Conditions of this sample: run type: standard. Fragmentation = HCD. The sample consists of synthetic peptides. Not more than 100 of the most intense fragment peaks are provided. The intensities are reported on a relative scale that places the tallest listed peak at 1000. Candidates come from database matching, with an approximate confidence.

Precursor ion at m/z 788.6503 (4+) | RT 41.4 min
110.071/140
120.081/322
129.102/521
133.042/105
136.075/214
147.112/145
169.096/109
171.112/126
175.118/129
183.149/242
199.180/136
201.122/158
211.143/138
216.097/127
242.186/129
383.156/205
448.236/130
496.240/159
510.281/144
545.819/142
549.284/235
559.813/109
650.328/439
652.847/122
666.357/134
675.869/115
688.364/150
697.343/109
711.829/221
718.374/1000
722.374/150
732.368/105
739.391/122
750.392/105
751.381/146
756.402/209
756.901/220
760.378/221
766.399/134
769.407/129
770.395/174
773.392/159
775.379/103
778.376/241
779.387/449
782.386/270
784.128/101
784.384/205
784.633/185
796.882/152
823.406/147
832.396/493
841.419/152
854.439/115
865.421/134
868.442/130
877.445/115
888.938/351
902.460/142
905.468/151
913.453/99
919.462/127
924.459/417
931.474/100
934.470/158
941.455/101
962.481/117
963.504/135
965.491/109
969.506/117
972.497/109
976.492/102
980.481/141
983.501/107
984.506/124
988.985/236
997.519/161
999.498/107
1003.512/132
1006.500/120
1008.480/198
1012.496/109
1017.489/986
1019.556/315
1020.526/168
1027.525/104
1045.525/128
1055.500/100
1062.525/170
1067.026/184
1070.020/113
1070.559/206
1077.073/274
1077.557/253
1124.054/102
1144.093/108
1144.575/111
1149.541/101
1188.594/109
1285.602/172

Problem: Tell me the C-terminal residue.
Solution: It is arginine (R).

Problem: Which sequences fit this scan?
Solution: IKLGYTQTNVGEALAAVHGSEFSQTTIC[Carbamidomethyl]R, near certain, 99%

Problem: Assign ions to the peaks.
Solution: 110.071 is H immonium | 120.081 is F immonium | 133.042 is C(cam) immonium | 136.075 is Y immonium | 171.112 is int LG | 175.118 is y1 | 216.097 is int TN | 242.186 is b2 | 448.236 is y3 | 510.281 is b9++ | 549.284 is y4 | 559.813 is b10++ | 650.328 is y5 | 652.847 is b12++ | 688.364 is b13++ | 711.829 is y12++ | 760.378 is y6-H2O | 784.384 is prec-NH3++++ | 784.633 is prec-NH3++++ isotope | 796.882 is y14++ | 823.406 is y15-H2O++ | 832.396 is y15++ | 865.421 is y7 | 868.442 is b25+++ | 888.938 is y16++ | 924.459 is y17++ | 980.481 is y18-NH3++ | 988.985 is y18++ | 997.519 is b20-NH3++ | 1008.480 is y19-H2O++ | 1012.496 is y8 | 1017.489 is y19++ | 1019.556 is b9 | 1067.026 is y20++ | 1070.559 is b21++ | 1124.054 is y21++ | 1144.093 is b22++ | 1285.602 is y11

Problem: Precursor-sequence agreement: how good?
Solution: The calculated m/z equals 788.6515; accordingly, the error equals -1.5 ppm.

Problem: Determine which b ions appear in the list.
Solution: b2, b9, b10, b12, b13, b21, b22 and b25.